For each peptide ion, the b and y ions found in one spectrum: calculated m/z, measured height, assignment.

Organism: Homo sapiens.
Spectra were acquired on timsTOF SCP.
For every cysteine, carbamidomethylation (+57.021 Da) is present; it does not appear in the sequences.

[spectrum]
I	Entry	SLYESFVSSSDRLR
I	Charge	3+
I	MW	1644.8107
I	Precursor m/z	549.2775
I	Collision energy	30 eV
M/Z           intensity [%] Annotation
-----------------------------------------
364.187       43            b3
460.251       100           y8²⁺
533.786       46            y9²⁺
577.302       91            y10²⁺
641.823       47            y11²⁺
723.355       85            y12²⁺
826.398       47            b7
919.496       35            y8

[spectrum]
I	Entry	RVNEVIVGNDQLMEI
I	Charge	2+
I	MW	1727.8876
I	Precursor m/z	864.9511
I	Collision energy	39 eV
M/Z           intensity [%] Annotation
-----------------------------------------
392.185       42            y3
505.269       13            y4
598.331       44            b5
633.328       40            y5
711.415       100           b6
810.483       38            b7
867.505       30            b8
919.419       36            y8
981.548       15            b9
1018.487      15            y9
1096.575      5             b10
1224.633      42            b11

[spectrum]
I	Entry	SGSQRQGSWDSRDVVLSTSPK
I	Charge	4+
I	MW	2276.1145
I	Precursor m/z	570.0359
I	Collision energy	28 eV
M/Z           intensity [%] Annotation
-----------------------------------------
244.166       60            y2
316.684       92            y6²⁺
322.659       71            b6²⁺
331.198       52            y3
360.151       49            b4
432.245       11            y4
487.726       65            b9²⁺
516.253       36            b5
519.277       52            y5
594.833       97            y11²⁺
632.361       51            y6
652.346       100           y12²⁺
701.333       57            b7
724.319       56            b13²⁺
745.386       57            y13²⁺
773.853       46            b14²⁺
788.365       86            b8
788.902       64            y14²⁺
817.413       35            y15²⁺
823.388       87            b15²⁺
830.498       37            y8
879.930       11            b16²⁺
923.446       74            b17²⁺
974.444       49            b9

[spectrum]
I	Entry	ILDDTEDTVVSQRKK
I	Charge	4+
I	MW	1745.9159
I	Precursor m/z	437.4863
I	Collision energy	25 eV
M/Z           intensity [%] Annotation
-----------------------------------------
227.175       37            b2
323.703       42            y5²⁺
373.238       72            y6²⁺
422.772       57            y7²⁺
457.229       51            b4
473.296       70            y8²⁺
530.809       57            y9²⁺
558.277       30            b5
559.367       38            y4
646.399       100           y5
745.468       42            y6
760.881       49            y13²⁺
844.536       29            y7

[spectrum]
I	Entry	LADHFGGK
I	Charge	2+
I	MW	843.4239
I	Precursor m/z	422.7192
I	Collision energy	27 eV
M/Z           intensity [%] Annotation
-----------------------------------------
261.156       26            y3
408.224       100           y4
437.214       29            b4
545.283       23            y5
584.283       20            b5
641.304       15            b6
660.310       26            y6
698.326       15            b7
731.347       54            y7

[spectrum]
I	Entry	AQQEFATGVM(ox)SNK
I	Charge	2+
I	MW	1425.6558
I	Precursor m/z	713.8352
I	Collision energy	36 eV
M/Z           intensity [%] Annotation
-----------------------------------------
328.162       52            b3
348.188       43            y3
457.204       100           b4
495.223       80            y4
594.292       37            y5
604.273       48            b5
651.313       52            y6
675.310       38            b6
752.361       56            y7
776.357       30            b7
823.398       63            y8
833.379       37            b8
970.466       40            y9
1079.483      49            b10
1099.509      25            y10
1227.567      33            y11

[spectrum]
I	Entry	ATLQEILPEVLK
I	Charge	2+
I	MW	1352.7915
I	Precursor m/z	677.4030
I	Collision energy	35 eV
M/Z           intensity [%] Annotation
-----------------------------------------
414.235       11            b4
585.361       78            y5
656.361       100           b6
698.445       96            y6
769.445       83            b7
811.529       43            y7
940.571       41            y8
1068.630      99            y9

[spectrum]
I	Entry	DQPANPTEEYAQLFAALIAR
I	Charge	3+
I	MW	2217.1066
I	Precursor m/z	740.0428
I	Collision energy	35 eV
M/Z           intensity [%] Annotation
-----------------------------------------
412.183       100           b4
472.324       64            y4
526.226       47            b5
614.398       93            y6
761.467       47            y7

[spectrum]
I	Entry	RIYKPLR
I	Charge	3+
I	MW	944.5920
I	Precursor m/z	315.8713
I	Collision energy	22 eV
M/Z           intensity [%] Annotation
-----------------------------------------
270.192       40            b2
288.203       55            y2
385.256       52            y3
433.256       39            b3
513.351       100           y4

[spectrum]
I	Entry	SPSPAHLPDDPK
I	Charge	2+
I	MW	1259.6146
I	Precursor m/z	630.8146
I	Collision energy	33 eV
M/Z           intensity [%] Annotation
-----------------------------------------
359.193       98            y3
440.214       51            b5
474.219       100           y4
571.272       52            y5
577.273       68            b6
684.356       92            y6
690.357       83            b7
821.415       44            y7
892.452       43            y8
1017.464      85            b10

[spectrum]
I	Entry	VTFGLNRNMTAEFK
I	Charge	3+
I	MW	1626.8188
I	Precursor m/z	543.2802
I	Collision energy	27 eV
M/Z           intensity [%] Annotation
-----------------------------------------
494.261       63            y4
498.750       65            y8²⁺
595.309       20            y5
612.314       78            y10²⁺
640.824       100           y11²⁺
714.359       72            y12²⁺
726.349       35            y6
764.882       62            y13²⁺

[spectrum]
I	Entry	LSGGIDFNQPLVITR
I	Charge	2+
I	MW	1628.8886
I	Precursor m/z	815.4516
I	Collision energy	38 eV
M/Z           intensity [%] Annotation
-----------------------------------------
276.167       64            y2
315.166       67            b4
389.251       100           y3
428.250       39            b5
488.319       60            y4
543.277       54            b6
601.403       48            y5
690.346       51            b7
698.456       83            y6
804.389       44            b8
826.515       56            y7
932.447       51            b9
940.557       43            y8
1202.653      56            y10
1241.652      12            b12

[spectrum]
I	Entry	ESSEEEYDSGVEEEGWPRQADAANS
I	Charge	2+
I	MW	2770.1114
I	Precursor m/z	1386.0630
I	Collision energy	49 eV
M/Z           intensity [%] Annotation
-----------------------------------------
362.167       65            y4
477.194       100           y5
854.305       52            b7
929.444       70            y9
969.332       54            b8
1559.672      62            y14